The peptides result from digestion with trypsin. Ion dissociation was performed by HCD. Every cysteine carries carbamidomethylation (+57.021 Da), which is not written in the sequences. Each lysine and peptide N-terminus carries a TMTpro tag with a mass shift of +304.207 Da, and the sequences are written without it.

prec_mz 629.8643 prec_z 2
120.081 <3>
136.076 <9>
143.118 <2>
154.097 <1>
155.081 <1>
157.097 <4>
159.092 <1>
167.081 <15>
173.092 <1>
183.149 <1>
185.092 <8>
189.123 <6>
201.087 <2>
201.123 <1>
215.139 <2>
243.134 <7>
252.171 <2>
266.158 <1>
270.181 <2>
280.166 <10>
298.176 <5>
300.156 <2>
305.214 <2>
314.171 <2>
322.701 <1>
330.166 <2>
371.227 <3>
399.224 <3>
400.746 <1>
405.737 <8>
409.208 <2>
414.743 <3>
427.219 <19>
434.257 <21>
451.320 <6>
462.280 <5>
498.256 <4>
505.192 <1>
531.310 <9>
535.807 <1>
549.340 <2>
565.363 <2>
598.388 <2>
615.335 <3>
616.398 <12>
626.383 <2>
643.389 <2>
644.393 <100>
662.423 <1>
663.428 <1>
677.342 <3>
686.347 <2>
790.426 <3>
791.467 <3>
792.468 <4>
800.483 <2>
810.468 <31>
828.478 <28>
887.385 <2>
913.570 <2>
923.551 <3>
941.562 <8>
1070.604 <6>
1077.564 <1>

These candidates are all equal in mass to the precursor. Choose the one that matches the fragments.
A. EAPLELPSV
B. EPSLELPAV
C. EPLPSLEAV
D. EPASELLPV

C fits best. Matched b and y ions by option: 1 for A, 4 for B, 8 for C and 3 for D.

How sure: near certain, 99%
Peak labels: 157.097 int(PS-CO) | 167.081 int(PS-H2O) | 173.092 int(EA-CO) | 185.092 int(PS) | 189.123 y2 | 201.087 int(EA) | 201.123 int(SL) | 215.139 int(LE-CO) | 243.134 int(LE) | 280.166 int(LPS-H2O) | 298.176 int(LPS) | 300.156 y3-H2O | 305.214 whole tag | 314.171 int(LEA) | 330.166 int(SLE) | 427.219 int(PSLE) | 434.257 b1 | 498.256 int(PSLEA) | 531.310 b2 | 615.335 y6 | 616.398 a3 | 626.383 b3-H2O | 644.393 b3 | 800.483 a5 | 810.468 b5-H2O | 828.478 b5 | 913.570 a6 | 923.551 b6-H2O | 941.562 b6 | 1070.604 b7